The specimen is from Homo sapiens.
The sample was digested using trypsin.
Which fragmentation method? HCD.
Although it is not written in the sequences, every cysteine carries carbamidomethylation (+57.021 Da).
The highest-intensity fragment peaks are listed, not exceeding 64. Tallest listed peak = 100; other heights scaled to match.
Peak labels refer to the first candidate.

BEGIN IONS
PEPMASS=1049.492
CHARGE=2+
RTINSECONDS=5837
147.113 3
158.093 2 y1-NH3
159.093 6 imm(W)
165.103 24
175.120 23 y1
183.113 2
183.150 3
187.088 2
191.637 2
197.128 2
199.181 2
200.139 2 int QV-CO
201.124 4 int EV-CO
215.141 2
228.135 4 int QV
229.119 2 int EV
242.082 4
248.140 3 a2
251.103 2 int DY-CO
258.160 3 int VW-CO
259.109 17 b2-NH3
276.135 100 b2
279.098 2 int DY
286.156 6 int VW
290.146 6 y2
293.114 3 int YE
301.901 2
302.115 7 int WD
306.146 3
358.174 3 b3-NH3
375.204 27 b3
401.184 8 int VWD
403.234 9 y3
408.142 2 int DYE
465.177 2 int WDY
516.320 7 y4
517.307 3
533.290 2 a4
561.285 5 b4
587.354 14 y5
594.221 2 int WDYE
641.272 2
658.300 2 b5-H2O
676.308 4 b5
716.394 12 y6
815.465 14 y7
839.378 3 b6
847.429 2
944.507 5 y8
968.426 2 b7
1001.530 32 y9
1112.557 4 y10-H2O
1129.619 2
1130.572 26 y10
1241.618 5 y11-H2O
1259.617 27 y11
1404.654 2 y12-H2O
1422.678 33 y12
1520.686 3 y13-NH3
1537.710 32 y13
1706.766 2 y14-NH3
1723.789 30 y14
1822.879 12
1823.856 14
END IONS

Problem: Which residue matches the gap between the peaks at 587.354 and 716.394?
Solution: It works out to 129.040, which fits glutamate (E) (residue mass 129.043).

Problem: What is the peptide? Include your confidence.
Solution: FQVWDYEEGEVEALLDR
Confidence in the match: confident

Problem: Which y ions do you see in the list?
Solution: y1, y2, y3, y4, y5, y6, y7, y8, y9, y10, y11, y12, y13 and y14.

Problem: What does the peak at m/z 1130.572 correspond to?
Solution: mz=1130.572; ion=y10; description=the last 10 residues (EGEVEALLDR), charge 1+